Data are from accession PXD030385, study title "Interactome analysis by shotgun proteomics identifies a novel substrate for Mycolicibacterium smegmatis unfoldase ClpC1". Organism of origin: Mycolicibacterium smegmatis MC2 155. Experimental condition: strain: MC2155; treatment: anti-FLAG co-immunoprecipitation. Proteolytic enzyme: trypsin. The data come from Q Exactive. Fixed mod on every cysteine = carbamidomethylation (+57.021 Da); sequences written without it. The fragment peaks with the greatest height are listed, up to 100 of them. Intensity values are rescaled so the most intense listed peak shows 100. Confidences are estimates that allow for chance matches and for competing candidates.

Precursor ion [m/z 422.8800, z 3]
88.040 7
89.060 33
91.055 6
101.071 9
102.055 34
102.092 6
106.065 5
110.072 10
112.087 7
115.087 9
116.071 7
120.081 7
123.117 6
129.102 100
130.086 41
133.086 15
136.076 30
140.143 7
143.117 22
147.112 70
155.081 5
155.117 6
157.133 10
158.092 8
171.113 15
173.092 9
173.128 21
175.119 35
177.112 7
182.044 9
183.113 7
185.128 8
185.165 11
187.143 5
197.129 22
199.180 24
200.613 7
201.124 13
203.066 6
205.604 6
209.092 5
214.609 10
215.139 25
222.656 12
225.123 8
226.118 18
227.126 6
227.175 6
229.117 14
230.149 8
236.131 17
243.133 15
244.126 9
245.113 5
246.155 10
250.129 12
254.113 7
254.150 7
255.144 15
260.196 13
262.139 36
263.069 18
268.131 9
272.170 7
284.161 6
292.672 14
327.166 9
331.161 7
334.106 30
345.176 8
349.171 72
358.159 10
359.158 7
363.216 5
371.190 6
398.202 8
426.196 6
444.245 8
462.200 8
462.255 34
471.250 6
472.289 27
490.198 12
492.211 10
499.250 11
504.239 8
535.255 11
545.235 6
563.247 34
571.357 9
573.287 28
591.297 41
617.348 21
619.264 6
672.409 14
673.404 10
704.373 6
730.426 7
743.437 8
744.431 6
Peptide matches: {"TKDM[+15.9949]ALELSDK": 0.99}
PTMs: oxidation on M4 | Calculated mass: 1265.6173 Da | Error: +0.7 ppm | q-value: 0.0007 | Organism: Mycolicibacterium smegmatis | Order not fixed by the main ion series: T1-K2
Labelled peaks:
m/z 88.040: D immonium
m/z 102.055: E immonium
m/z 129.102: y1-18
m/z 130.086: y1-17
m/z 147.112: y1
m/z 173.092: b3(2+)
m/z 230.149: b2
m/z 244.126: y2-18
m/z 245.113: y2-17
m/z 262.139: y2
m/z 327.166: b3-18
m/z 331.161: y3-18
m/z 334.106: internal-DM[+15.9949]A
m/z 345.176: b3
m/z 349.171: y3
m/z 444.245: y4-18
m/z 462.200: internal-KDM[+15.9949]A
m/z 462.255: y4
m/z 492.211: b4
m/z 499.250: b5-64
m/z 535.255: a5
m/z 545.235: b5-18
m/z 563.247: b5
m/z 573.287: y5-18
m/z 591.297: y5